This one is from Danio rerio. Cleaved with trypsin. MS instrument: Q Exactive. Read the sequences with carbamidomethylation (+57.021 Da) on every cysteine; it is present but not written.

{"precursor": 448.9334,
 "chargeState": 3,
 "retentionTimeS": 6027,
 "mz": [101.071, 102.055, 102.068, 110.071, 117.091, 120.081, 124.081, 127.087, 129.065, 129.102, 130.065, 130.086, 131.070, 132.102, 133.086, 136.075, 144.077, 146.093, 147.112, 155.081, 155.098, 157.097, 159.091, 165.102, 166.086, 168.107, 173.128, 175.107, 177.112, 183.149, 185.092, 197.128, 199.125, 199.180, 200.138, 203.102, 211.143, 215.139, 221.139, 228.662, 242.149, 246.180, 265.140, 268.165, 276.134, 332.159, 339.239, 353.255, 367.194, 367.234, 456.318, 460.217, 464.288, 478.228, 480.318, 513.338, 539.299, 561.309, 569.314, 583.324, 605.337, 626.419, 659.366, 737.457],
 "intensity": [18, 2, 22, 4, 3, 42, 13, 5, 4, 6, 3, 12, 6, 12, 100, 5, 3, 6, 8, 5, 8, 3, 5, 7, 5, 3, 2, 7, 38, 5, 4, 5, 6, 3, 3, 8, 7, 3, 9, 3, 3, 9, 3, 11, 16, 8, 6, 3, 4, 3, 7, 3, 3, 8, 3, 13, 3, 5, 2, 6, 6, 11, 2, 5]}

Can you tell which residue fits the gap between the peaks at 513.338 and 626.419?
They sit 113.081 apart, and that matches leucine or isoleucine (L/I) (residue mass 113.084).

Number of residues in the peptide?
The peptide is 12 residues long.

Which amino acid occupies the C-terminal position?
Lysine (K)

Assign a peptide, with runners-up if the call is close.
1. TTFQLQLGPLVK (99%)

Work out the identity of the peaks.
{"101.071": "imm(Q)", "120.081": "imm(F)", "129.102": "y1-18", "130.086": "y1-17", "147.112": "y1", "175.107": "a2", "185.092": "b2-18", "203.102": "b2", "228.662": "y4^2", "246.180": "y2", "268.165": "internal LGP", "332.159": "b3-18", "367.234": "internal GPLV", "456.318": "y4", "460.217": "b4-18", "478.228": "b4", "513.338": "y5", "626.419": "y6", "737.457": "y7-17"}

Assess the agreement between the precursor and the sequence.
Calc. m/z 448.9344, error -2.2 ppm.

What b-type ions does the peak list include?
b2 and b4.